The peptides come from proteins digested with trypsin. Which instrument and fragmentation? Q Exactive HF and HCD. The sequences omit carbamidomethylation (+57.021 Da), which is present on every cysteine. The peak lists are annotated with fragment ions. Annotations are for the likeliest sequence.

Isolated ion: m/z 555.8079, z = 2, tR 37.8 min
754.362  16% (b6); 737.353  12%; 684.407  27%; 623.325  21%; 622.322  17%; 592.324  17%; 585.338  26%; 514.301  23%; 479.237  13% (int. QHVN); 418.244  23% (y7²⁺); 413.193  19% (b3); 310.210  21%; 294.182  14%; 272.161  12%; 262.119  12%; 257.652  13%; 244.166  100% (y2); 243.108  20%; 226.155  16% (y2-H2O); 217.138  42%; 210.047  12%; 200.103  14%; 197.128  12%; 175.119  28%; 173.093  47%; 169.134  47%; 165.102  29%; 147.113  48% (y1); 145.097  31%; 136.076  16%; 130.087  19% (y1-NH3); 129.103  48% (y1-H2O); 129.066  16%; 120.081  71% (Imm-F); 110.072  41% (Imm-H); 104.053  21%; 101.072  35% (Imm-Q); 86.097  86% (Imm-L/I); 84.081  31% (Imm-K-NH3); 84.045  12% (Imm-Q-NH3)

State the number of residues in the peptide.
9 residues.

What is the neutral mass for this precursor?
1109.601 Da, where the mass equals 2 times (m/z − 1.00728).

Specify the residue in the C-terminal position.
The residue is lysine (K).

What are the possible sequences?
FQHVNQIPK, probability 99%

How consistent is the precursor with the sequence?
The calculated m/z equals 555.8064; accordingly, the error equals +2.8 ppm.

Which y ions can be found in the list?
y1, y2 and y7.